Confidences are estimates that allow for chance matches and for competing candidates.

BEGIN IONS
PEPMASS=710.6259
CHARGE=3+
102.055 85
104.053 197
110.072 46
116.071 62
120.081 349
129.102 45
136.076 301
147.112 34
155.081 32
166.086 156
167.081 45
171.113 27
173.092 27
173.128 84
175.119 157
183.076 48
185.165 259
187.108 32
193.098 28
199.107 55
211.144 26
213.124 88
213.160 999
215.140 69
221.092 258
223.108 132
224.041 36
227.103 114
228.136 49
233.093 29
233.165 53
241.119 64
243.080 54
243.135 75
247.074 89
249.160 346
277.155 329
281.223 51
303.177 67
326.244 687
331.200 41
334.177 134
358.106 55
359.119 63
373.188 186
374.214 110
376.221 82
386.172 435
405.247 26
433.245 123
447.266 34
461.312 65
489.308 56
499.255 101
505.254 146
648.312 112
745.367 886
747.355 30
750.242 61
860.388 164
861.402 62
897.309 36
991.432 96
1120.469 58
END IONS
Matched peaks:
ion	m/z
y1+ +R	175.119
y2+ +Q	303.177
y3+ +A	374.214
y4+ +M	505.254
y5+ +E(me)	648.312
y6+ +P	745.367
y6++	373.188
y7+ +D	860.388
y8+ +M	991.432
y9+ +E	1120.469
b2+ +MD	247.074
b6+	750.242
b7+ +F	897.309
b3-H2O+	358.106
int. DEN	359.119
immonium E	102.055
immonium M	104.053
immonium F	120.081
Sequences that fit:
1. MDENMEFLEMDPE(me)MAQR (90%)
Modifications: methylation on E13
Molecular formula: C87H136N22O32S4
Mass error: -0.7 ppm
Intensity explained: 33%
Cleavages seen: 12 of 16
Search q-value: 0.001
Organism: Bacillus subtilis
Precursor neutral mass: 2128.856 Da
Order not shown by the fragments: M1-D2, E3-E6

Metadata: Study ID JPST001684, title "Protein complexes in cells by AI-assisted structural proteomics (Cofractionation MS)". In terms of species, the sample is from Bacillus subtilis subsp. subtilis str. 168. Enzymatic digestion was performed using trypsin. The instrument in this experiment was Q Exactive.